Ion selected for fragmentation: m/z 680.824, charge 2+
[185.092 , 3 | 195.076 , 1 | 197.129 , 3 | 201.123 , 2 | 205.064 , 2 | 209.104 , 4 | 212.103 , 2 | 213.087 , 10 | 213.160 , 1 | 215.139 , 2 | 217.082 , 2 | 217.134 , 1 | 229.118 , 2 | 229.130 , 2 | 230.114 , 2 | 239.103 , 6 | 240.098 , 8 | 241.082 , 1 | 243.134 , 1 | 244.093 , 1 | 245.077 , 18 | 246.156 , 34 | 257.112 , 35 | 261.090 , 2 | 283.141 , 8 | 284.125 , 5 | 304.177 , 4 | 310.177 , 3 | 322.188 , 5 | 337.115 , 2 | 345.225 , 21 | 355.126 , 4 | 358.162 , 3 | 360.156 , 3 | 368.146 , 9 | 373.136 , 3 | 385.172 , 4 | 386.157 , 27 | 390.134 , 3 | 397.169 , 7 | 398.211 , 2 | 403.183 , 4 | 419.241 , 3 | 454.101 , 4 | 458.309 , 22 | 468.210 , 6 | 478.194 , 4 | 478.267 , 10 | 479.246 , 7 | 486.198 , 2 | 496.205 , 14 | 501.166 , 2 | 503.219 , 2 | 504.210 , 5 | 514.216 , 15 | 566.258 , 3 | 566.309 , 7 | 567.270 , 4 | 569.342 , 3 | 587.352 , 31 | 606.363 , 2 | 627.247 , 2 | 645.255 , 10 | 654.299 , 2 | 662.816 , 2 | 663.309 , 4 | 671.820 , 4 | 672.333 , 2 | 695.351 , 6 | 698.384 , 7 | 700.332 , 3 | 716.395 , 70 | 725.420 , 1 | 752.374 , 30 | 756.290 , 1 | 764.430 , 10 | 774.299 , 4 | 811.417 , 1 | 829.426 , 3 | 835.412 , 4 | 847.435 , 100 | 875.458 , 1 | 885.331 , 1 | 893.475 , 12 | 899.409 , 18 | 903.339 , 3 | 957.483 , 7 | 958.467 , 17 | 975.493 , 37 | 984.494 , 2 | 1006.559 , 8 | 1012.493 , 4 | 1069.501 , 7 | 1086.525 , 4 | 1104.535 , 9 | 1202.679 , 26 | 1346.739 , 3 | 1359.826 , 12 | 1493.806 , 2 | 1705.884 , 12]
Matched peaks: 213.160 -> int LV, 215.139 -> int EL-CO, 217.082 -> int DE-CO, 229.118 -> a2, 229.130 -> y2-NH3, 239.103 -> b2-H2O, 243.134 -> int EL, 245.077 -> int DE, 246.156 -> y2, 257.112 -> b2, 261.090 -> int ME, 345.225 -> y3, 355.126 -> int DEQ-H2O, 358.162 -> a3, 368.146 -> b3-H2O, 373.136 -> int DEQ, 386.157 -> b3, 390.134 -> int MEE, 458.309 -> y4, 479.246 -> y8-H2O++, 496.205 -> b4-H2O, 503.219 -> int MEEL, 514.216 -> b4, 569.342 -> y5-H2O, 587.352 -> y5, 627.247 -> b5-H2O, 645.255 -> b5, 671.820 -> p-H2O++, 698.384 -> y6-H2O, 716.395 -> y6, 756.290 -> b6-H2O, 774.299 -> b6, 829.426 -> y7-H2O, 847.435 -> y7, 885.331 -> b7-H2O, 903.339 -> b7, 957.483 -> y8-H2O, 958.467 -> y8-NH3, 975.493 -> y8, 1086.525 -> y9-H2O, 1104.535 -> y9
Likeliest peptide: [Formyl]-LDEQMEELVAR (prob. 90%)
Calculated mass: 1359.6340 Da; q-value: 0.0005; Precursor neutral mass: 1359.633 Da; Residues the ladder does not order: L1-D2, A10-R11

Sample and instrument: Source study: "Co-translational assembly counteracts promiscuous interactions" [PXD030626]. In terms of species, the sample is from Saccharomyces cerevisiae. Recorded for this sample: material: affinity pull-down eluate. The peptides result from digestion with trypsin. Data acquired on Orbitrap Fusion Lumos. Multiply charged fragments may be listed at their singly charged m/z, since the data were charge-deconvoluted.